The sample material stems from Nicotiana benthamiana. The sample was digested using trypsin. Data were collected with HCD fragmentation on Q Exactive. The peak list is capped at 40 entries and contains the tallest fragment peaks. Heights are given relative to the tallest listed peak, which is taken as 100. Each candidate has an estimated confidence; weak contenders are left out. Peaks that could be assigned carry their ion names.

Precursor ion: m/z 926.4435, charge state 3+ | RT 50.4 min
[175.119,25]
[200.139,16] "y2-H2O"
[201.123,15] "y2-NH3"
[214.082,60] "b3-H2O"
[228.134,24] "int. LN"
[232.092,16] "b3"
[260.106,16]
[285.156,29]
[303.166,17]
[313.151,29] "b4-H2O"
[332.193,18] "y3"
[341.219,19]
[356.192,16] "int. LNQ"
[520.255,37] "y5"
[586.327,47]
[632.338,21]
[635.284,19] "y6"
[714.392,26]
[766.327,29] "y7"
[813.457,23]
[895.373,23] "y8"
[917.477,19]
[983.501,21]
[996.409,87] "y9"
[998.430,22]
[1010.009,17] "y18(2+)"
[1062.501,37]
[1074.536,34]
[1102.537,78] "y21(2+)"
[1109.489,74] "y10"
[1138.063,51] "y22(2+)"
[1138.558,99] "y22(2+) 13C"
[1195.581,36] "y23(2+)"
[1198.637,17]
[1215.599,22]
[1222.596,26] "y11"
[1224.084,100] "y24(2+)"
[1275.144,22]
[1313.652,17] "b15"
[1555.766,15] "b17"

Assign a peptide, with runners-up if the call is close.
  GSSVGDAGGAADRVLNQLLTEMDGMNAK, very strong, 99%

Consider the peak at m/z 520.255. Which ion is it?
It is y5 at m/z 520.255: the last 5 residues (GMNAK), charge 1+.

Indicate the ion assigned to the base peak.
What appears at m/z 1224.084 is y24(2+), namely the last 24 residues (GDAGGAADRVLNQLLTEMDGMNAK), charge 2+.

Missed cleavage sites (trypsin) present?
Yes: after R13 (1 in all).

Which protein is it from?
Cell division cycle protein 48 homolog (LOC104230828, A0A1U7X6D0, Nicotiana sylvestris), residues 594 to 621 (shared; other genes: 6).